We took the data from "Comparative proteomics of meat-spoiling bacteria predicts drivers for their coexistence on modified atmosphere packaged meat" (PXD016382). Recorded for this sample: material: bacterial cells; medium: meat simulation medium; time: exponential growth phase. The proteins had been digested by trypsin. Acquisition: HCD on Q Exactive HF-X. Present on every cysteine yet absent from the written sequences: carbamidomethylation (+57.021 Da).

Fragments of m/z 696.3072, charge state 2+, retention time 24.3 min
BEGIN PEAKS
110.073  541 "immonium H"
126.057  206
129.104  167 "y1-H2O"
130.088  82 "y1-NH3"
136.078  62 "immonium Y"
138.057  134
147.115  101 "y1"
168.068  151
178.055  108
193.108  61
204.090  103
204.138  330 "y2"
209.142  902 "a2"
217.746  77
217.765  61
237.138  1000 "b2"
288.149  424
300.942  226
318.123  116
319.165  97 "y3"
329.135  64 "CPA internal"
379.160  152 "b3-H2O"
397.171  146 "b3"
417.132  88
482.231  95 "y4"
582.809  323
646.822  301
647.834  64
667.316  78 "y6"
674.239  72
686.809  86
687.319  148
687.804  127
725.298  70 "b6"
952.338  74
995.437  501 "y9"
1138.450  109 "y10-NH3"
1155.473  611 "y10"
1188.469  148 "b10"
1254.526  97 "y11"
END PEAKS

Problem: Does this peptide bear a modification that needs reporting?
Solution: No, none to report.

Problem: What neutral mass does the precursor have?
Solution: By the relation M = (m/z − 1.00728) × 2, M is 1390.600 Da.

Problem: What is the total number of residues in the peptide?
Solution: Length: 12 residues.

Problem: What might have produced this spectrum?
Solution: HVCPACGQYDGK [secure]

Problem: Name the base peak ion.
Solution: m/z 237.138, ion b2, the first 2 residues (HV), charge 1+.

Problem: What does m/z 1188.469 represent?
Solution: That peak, m/z 1188.469, is b10: the first 10 residues (HVCPACGQYD), charge 1+.

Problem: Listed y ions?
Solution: y1, y2, y3, y4, y6, y9, y10 and y11.